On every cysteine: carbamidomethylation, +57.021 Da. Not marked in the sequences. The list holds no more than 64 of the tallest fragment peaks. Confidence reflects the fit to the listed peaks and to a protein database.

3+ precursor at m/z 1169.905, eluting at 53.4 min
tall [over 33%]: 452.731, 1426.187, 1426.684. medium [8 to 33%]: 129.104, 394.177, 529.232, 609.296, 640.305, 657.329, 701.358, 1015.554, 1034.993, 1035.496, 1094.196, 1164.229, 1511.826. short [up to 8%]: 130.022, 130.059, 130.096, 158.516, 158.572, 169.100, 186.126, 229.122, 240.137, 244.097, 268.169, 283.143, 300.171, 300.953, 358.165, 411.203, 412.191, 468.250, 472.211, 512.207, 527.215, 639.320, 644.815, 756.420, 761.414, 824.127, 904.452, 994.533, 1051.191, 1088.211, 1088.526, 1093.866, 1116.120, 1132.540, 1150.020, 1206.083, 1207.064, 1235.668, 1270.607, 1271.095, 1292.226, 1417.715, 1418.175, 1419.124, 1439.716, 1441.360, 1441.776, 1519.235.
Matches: {"LDENGKPTLELNDNAGYFDLAPTDLGENCRR": "90%"}
Formula: C148H231N43O54S | Calculated mass: 3506.6372 Da | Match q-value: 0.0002 | Protein match: Glutamine synthetase (glnA, A0A1D2LWE1) | Position in protein: 139-169 | Organism: Brochothrix thermosphacta
Peaks accounted for: 229.122 b2; 300.171 int(NGK); 358.165 b3; 452.731 y7^2; 472.211 b4; 512.207 b5-NH3; 529.232 b5; 609.296 y10^2; 639.320 b6-H2O; 640.305 b6-NH3; 644.815 y11^2; 657.329 b6; 701.358 y12^2; 904.452 y7; 1034.993 y18^2; 1035.496 y18^2 M+1; 1093.866 y29^3; 1094.196 y29^3 M+1; 1164.229 p-NH3^3; 1270.607 y11-H2O; 1426.187 y25^2; 1426.684 y25^2 M+1; 1439.716 b13

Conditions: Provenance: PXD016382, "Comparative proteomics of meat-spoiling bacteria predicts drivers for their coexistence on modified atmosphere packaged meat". The sample: material: bacterial cells; medium: meat simulation medium; time: exponential growth phase. Cleavage enzyme: trypsin. Instrument: Q Exactive HF-X; fragmentation: HCD.